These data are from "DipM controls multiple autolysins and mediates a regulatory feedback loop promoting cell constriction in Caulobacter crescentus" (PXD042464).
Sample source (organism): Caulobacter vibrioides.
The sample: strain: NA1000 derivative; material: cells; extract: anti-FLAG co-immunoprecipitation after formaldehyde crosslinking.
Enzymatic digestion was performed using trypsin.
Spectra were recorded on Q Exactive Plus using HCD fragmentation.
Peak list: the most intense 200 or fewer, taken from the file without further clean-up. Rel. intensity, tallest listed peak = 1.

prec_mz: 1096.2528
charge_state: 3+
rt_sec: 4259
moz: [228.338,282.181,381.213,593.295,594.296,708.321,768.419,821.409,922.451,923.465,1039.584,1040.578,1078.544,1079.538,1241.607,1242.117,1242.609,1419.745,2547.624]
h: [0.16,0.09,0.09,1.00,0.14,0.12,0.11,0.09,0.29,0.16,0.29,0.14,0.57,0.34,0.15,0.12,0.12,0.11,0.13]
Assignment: DGKLSPAVTGLPAIYAEGQGGLLGVTLDPDYAK (confidence 0.90)
Modified residues: none; Formula: C148H236N36O48; Monoisotopic mass: 3285.7133 Da; Precursor error: +7.1 ppm; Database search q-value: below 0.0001; Protein match: Glucose / sorbosone dehydrogenase (CCNA_01575, A0A0H3C7S1); Residues: 100-132; Precursor neutral mass: 3285.737 Da; Order not fixed by the main ion series: D1-V8, T9-L11, P12-L23, G24-V25, P29-D30, Y31-K33
Peak assignments:
y5	593.295
y10	1078.544
y8	922.451
b11	1039.584
y5 iso1	594.296
y6	708.321
b8	768.419
y7	821.409
LPA internal	282.181
y3	381.213